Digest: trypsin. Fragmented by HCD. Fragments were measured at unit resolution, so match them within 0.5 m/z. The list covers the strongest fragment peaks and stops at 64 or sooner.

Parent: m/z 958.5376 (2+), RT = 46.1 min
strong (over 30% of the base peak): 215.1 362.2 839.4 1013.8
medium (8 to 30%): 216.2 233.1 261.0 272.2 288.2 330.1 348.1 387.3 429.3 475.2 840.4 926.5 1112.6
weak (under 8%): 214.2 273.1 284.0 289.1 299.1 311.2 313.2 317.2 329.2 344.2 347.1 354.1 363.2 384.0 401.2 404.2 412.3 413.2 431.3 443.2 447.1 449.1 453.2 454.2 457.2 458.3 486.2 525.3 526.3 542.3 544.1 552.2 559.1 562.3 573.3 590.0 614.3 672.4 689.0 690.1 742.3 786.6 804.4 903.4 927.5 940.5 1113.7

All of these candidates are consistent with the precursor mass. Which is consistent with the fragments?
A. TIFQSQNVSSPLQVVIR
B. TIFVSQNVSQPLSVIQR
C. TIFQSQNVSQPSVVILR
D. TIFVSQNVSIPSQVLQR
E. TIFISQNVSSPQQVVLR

Choice E, TIFISQNVSSPQQVVLR. Match counts for b and y ions: 6 for A, 3 for B, 4 for C, 3 for D and 16 for E.

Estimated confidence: very strong
Fragment matches: {"b2": 215.1, "y2": 288.2, "b3-H2O": 344.2, "b3": 362.2, "b3 M+1": 363.2, "y3": 387.3, "b4-H2O": 457.2, "b4": 475.2, "y4": 486.2, "b5": 562.3, "y5": 614.3, "b6-H2O": 672.4, "b7": 804.4, "y7": 839.4, "y7 M+1": 840.4, "b8": 903.4, "y8": 926.5, "y8 M+1": 927.5, "y9": 1013.8, "y10": 1112.6, "y10 M+1": 1113.7}